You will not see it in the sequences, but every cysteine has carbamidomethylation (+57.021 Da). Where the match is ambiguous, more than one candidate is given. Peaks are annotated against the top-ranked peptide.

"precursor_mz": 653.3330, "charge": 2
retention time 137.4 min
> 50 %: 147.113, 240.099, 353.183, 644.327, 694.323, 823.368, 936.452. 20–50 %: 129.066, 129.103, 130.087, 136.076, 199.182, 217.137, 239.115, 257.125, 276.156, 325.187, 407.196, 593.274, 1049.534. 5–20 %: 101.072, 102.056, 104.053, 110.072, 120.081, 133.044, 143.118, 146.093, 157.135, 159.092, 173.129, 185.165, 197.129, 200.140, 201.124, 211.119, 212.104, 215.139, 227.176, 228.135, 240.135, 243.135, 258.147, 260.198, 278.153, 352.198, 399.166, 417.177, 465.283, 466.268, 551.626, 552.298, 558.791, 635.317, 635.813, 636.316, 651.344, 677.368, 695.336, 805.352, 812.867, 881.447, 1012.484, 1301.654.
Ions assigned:
a1	101.072
immonium E	102.056
immonium M	104.053
y1-H2O	129.103
y1-NH3	130.087
y1	147.113
immonium W	159.092
int(LL-CO)	199.182
int(LE-CO)	215.139
int(LL)	227.176
b2-H2O	239.115
b2-NH3	240.099
int(LE)	243.135
b2	257.125
y2-H2O	258.147
y2	276.156
b3-H2O	352.198
b3-NH3	353.183
int(ETW-H2O)	399.166
y3	407.196
int(ETW)	417.177
b4-H2O	465.283
b4-NH3	466.268
y4	593.274
precursor-H2O^2+	644.327
y5	694.323
y6-H2O	805.352
y6	823.368
b7-H2O	881.447
y7	936.452
b8-H2O	1012.484
y8	1049.534
Best hit: QQLLETWMEK (very strong)
Elemental formula: C58H92N14O18S | Share of listed intensity explained: 72% | Source protein: Anoctamin-1 (ANO1, Q5XXA6) | Protein positions: 942-951 | Observed mass: 1304.651 Da

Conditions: Sample species: Homo sapiens. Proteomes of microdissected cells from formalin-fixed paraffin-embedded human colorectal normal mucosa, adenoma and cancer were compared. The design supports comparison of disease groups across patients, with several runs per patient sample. The sample: material: colorectal tissue, microdissected cells (FFPE); clinical group: adenoma. The digestion used trypsin. Fragmentation | HCD.